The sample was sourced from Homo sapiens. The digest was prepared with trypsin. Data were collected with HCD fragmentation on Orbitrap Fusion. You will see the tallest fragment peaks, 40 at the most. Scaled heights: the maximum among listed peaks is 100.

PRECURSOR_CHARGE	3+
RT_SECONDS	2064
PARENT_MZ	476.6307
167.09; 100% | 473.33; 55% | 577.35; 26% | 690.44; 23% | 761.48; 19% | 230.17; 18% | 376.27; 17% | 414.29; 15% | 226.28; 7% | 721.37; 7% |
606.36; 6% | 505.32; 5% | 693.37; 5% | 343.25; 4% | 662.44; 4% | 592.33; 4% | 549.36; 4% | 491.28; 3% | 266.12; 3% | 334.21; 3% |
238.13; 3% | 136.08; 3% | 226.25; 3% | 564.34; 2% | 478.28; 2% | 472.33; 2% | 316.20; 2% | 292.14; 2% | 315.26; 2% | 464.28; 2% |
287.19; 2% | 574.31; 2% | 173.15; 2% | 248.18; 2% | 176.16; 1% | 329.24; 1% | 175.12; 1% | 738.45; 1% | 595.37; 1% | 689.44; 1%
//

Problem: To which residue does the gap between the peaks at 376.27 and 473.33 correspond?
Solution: The step is 97.06; proline (P) has residue mass 97.05 and matches it.

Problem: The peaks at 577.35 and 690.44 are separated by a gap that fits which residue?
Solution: Gap 113.09: leucine or isoleucine (L/I), residue mass 113.08.

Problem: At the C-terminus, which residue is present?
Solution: Lysine, symbol K.

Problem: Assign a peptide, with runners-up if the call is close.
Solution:
- [TMT6plex]-LAYIAH[Carbamidomethyl]PK[TMT6plex] [0.90]

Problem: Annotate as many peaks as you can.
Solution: 136.08 Y immonium, 230.17 intact tag, 238.13 AH[Carbamidomethyl]-CO internal, 266.12 AH[Carbamidomethyl] internal, 292.14 H[Carbamidomethyl]P internal, 315.26 a1, 334.21 y3²⁺, 343.25 b1, 376.27 y1, 414.29 b2, 473.33 y2, 478.28 b6²⁺, 549.36 a3, 577.35 b3, 662.44 a4, 690.44 b4, 761.48 b5